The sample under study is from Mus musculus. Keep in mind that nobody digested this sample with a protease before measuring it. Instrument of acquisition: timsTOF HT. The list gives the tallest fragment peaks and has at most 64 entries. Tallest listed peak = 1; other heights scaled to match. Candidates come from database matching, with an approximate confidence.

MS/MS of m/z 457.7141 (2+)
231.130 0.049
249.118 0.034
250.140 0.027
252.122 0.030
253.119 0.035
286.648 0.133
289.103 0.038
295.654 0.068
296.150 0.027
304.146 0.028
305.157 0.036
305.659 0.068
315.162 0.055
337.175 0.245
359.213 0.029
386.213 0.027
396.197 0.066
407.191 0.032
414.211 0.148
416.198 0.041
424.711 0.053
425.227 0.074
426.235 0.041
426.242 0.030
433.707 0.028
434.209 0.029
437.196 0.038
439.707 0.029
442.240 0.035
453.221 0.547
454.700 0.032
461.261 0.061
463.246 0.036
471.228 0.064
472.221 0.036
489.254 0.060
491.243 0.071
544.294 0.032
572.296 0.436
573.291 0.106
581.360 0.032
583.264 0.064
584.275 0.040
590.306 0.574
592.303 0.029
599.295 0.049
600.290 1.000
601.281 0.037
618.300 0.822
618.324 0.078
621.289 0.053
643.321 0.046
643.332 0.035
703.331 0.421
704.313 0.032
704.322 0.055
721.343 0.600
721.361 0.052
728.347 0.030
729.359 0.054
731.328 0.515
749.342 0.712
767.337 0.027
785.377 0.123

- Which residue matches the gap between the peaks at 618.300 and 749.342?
  The residue matching the gap of 131.042 is methionine (M), residue mass 131.040.

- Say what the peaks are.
  386.213 → a4
396.197 → b4-H2O
414.211 → b4
453.221 → b5-H2O
471.228 → b5
590.306 → a6
600.290 → b6-H2O
601.281 → b6-NH3
618.300 → b6
721.343 → a7
728.347 → y6
731.328 → b7-H2O
749.342 → b7
785.377 → y7

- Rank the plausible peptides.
  * EGARGFMF - very high

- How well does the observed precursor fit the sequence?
  Referenced to the computed m/z of 457.7131, the error is +2.2 ppm.